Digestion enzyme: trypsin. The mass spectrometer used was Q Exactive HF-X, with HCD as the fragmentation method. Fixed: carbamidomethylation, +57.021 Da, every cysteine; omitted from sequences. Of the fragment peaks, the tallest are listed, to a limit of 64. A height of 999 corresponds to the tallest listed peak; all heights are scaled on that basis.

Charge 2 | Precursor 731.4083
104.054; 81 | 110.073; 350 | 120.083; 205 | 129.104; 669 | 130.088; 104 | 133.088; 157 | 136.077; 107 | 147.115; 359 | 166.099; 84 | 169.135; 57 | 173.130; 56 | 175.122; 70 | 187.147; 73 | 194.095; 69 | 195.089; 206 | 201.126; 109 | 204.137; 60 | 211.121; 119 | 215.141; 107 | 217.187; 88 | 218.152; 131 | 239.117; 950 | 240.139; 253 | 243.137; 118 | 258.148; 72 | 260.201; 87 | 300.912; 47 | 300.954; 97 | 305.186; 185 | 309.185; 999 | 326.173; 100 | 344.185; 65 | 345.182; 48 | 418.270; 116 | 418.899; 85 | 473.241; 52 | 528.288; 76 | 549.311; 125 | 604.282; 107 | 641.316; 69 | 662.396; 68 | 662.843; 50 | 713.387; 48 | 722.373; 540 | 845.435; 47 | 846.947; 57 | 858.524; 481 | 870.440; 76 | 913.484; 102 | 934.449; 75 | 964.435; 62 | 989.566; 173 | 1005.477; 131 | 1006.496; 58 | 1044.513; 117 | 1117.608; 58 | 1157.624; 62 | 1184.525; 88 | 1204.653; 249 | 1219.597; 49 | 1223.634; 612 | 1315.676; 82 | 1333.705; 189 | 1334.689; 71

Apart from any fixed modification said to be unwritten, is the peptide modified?
No reportable modification.

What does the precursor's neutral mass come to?
The value is 1460.802 Da, the product of (m/z − 1.00728) and 2.

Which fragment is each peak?
ion	m/z
immonium M	104.05
y1-H2O	129.10
y1-NH3	130.09
y1	147.12
y2-NH3	201.13
y2	218.15
b2-H2O	240.14
b2	258.15
y3	305.19
b3	345.18
y4	418.27
b4	473.24
y5	549.31
b5	604.28
y6	662.40
y8	858.52
b8	913.48
y9	989.57
y10	1117.61
b10	1157.62
y11	1204.65
b12	1315.68
y12	1333.71

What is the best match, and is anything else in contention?
KESQMPVLMLSAK
P(correct): 90%

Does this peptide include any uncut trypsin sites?
Count: 1. Location: after K1.

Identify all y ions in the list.
y1, y2, y3, y4, y5, y6, y8, y9, y10, y11 and y12.

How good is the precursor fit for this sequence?
With a calculated m/z of 731.3938, the error comes to +19.8 ppm.

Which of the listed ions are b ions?
b2, b3, b4, b5, b8, b10 and b12.